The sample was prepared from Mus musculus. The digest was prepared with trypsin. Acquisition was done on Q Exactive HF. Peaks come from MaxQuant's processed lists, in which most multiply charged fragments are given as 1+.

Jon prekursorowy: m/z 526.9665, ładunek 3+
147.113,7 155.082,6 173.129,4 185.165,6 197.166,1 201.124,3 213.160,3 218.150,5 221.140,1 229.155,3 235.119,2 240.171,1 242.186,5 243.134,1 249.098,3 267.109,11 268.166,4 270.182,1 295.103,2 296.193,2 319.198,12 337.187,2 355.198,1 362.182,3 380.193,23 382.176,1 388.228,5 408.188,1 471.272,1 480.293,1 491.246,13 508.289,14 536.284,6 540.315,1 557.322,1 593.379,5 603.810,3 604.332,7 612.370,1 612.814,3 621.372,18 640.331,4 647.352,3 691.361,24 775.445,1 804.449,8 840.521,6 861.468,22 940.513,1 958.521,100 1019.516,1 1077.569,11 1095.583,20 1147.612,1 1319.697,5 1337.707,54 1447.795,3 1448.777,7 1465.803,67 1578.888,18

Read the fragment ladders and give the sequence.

Neutral precursor mass: 1577.878 Da, from m/z 526.9665 at charge 3+.

With water plus a proton (19.018) as the starting point, the y ladder from the C-terminus reads:
y1 147.113: +128.095 = K
y2 218.150: +71.037 = A
y3 319.198: +101.048 = T
y5 491.246: +172.048 = a gap, perhaps D + G
y6 604.332: +113.086 = L/I
y7 691.361: +87.029 = S
y8 804.449: +113.088 = L/I
y9 861.468: +57.019 = G
y10 958.521: +97.053 = P
y11 1095.583: +137.062 = H
y13 1337.707: +242.124 = a gap, perhaps E + L/I, or K + N
y14 1465.803: +128.096 = K
Step from the last y ion to MH+: 113.08 = L/I

For the b series, read from the N-terminus and start from a proton (1.007):
b2 242.186: +241.179 = a gap, perhaps K + L/I
b? 621.372: +379.186 = an unresolved gap
b? 775.445: +154.073 = a gap, perhaps G + P

The steps fix LK<gap 242.124>HPGLSL<gap 172.048>TAK, where a mass stands for residues that they leave open. Each L may be isoleucine.

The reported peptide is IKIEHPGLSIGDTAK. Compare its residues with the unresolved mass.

242.124 = IE (calculated 242.127)
172.048 = GD (calculated 172.048)
The whole peptide comes to 1577.878 Da, against 1577.878 measured.

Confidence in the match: 0.99
Interpreted peaks:
- y1, 147.11
- y2, 218.15
- y3, 319.20
- y5, 491.25
- y6, 604.33
- y7, 691.36
- y8, 804.45
- y9, 861.47
- y10, 958.52
- y11, 1095.58
- y12^2+, 612.81
- y13, 1337.71
- y14, 1465.80
- b2, 242.19
- b5, 621.37
- b7, 775.45
- b7^2+, 388.23
- y2-NH3, 201.12
- y10-H2O, 940.51
- y11-H2O, 1077.57
- y12-H2O^2+, 603.81
- y13-H2O, 1319.70
- y14-H2O, 1447.80
- y14-NH3, 1448.78
- a5, 593.38
- prec, 1578.89
- PG internal, 155.08
- HP internal, 235.12
- IE internal, 243.13
- EH-H2O internal, 249.10
- EH internal, 267.11
- PGL internal, 268.17
- PGLS internal, 355.20
- IEH-H2O internal, 362.18
- IEH internal, 380.19
- KIEH internal, 508.29